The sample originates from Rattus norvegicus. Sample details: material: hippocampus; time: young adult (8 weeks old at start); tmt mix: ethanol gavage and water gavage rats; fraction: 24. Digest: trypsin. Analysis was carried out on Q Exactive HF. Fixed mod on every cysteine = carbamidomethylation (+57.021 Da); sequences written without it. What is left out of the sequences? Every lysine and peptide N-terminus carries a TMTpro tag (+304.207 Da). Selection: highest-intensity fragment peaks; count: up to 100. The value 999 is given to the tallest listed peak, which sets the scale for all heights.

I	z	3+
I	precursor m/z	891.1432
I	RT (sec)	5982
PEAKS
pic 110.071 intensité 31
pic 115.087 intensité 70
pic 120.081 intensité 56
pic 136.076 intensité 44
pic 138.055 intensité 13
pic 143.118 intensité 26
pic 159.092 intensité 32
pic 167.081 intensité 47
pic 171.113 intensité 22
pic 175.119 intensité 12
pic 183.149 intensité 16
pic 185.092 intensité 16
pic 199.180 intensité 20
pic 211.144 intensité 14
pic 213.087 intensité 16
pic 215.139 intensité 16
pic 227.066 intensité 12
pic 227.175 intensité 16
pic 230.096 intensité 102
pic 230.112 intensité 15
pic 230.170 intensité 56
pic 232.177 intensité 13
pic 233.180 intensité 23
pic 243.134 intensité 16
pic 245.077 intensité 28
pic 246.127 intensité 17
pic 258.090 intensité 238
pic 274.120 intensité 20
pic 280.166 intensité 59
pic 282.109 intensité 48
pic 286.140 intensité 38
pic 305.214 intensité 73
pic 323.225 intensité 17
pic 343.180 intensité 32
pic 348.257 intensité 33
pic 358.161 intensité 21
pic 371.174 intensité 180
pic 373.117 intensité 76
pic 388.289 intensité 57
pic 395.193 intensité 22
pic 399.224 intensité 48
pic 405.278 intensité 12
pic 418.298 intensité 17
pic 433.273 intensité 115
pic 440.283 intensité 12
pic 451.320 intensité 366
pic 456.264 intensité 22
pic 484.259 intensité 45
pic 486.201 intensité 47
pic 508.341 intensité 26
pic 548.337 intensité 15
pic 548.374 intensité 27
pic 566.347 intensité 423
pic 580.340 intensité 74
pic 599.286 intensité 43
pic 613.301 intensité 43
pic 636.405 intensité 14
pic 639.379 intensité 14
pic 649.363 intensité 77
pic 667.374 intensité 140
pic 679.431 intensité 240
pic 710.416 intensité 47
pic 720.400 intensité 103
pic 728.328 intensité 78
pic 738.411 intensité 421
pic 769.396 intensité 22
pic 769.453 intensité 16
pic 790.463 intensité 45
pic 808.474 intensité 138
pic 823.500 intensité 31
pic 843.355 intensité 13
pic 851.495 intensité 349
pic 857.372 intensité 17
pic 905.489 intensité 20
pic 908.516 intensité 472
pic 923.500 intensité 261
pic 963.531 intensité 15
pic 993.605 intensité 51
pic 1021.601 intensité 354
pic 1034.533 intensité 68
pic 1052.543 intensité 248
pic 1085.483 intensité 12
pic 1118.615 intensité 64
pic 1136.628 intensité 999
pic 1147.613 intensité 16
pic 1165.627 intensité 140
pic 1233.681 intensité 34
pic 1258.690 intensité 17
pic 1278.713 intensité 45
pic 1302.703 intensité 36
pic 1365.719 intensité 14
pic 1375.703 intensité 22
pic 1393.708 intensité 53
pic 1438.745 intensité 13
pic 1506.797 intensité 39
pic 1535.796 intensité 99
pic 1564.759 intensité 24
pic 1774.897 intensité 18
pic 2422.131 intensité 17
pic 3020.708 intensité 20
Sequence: QFSALGLDPCLLEDELDK
Reliability: 99%
Modified residues: only the fixed ones
Elemental formula: C106[13C]14H193N23[15N]4O38S
Calculated monoisotopic mass: 2670.4072 Da
Precursor mass error: +0.2 ppm
Matched intensity: 87%
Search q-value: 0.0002
Species: Rattus norvegicus
Precursor neutral mass: 2670.408 Da
Order not fixed by the main ion series: none
Labelled peaks:
120.081: immonium F
143.118: int. LG-CO
171.113: int. LG
185.092: int. DP-CO
199.180: int. LL-CO
213.087: int. DP
215.139: int. LE-CO
227.066: int. ED-H2O
227.175: int. LL
230.096: int. PC-CO
243.134: int. LE
245.077: int. ED
246.127: int. CL-CO
258.090: int. PC
274.120: int. CL
286.140: int. GLD
305.214: tag ion
358.161: int. LED
371.174: int. PCL
373.117: int. DPC
399.224: int. LGLD
405.278: a1
433.273: b1
451.320: y1
484.259: int. PCLL
486.201: int. LDPC
548.337: y2-H2O
566.347: y2
580.340: b2
613.301: int. PCLLE
639.379: a3
649.363: b3-H2O
667.374: b3
679.431: y3
710.416: a4
720.400: b4-H2O
728.328: int. PCLLED
738.411: b4
790.463: y4-H2O
808.474: y4
823.500: a5
851.495: b5
905.489: y5-H2O
908.516: b6
923.500: y5
993.605: a7
1021.601: b7
1034.533: y6-H2O
1052.543: y6
1118.615: b8-H2O
1136.628: b8
1147.613: y7-H2O
1165.627: y7
1233.681: b9
1278.713: y8
1365.719: a10
1375.703: b10-H2O
1393.708: b10
1438.745: y9
1506.797: b11
1535.796: y10